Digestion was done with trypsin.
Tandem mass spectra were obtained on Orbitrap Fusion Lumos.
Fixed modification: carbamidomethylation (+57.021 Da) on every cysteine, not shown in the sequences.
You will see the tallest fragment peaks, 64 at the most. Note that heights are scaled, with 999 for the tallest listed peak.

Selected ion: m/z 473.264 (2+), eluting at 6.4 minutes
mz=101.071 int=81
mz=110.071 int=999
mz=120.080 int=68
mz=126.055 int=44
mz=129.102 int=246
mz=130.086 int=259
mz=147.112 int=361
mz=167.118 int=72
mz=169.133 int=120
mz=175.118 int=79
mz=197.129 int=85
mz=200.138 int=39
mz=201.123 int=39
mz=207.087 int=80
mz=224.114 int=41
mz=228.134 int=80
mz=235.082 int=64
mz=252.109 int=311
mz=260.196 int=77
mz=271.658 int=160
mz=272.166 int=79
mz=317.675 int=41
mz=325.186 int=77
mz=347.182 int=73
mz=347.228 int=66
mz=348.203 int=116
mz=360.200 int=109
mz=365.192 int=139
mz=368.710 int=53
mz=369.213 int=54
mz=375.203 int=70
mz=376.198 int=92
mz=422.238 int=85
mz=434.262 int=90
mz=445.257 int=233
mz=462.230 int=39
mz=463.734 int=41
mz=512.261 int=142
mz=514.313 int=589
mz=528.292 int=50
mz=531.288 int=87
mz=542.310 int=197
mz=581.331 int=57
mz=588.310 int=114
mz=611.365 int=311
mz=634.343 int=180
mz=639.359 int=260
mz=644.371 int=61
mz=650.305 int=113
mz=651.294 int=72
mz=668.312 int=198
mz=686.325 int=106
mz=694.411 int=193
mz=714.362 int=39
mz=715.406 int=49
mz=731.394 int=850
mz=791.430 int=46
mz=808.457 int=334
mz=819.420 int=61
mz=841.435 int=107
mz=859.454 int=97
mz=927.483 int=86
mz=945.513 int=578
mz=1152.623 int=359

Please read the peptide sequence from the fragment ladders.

With a charge of 2+, the precursor at m/z 473.264 amounts to 944.513 Da as a neutral molecule.

y ions: C-terminus first, starting mass water plus a proton (19.018):
y1 147.112: +128.094 = K
y2 260.196: +113.084 = L/I
y3 347.228: +87.032 = S
y4 434.262: +87.034 = S
y5 581.331: +147.069 = F
y6 694.411: +113.080 = L/I
y7 808.457: +114.046 = N
The last y ion falls 137.06 short of MH+, which corresponds to H

Take a proton (1.007) as the start and read the b series from the N-terminus:
b2 252.109: +251.102 = tentatively H + N, order unknown
b3 365.192: +113.083 = L/I
b4 512.261: +147.069 = F
b6 686.325: +174.064 = a mass that would fit S + S
How far from the last b ion to MH+ minus water? 241.19 = tentatively K + L/I, order unknown

Matched to HNLFSSIK, 944.508 Da calc. The ladders do not distinguish L from I.

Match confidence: 0.99
Peaks accounted for: {"110.071": "Imm-H", "120.080": "Imm-F", "129.102": "y1-H2O", "130.086": "y1-NH3", "147.112": "y1", "224.114": "a2", "235.082": "b2-NH3", "252.109": "b2", "260.196": "y2", "347.182": "b3-H2O", "347.228": "y3", "365.192": "b3", "375.203": "NLF internal", "434.262": "y4", "462.230": "NLFS internal", "512.261": "b4", "581.331": "y5", "668.312": "b6-H2O", "686.325": "b6", "694.411": "y6", "791.430": "y7-NH3", "808.457": "y7", "945.513": "precursor"}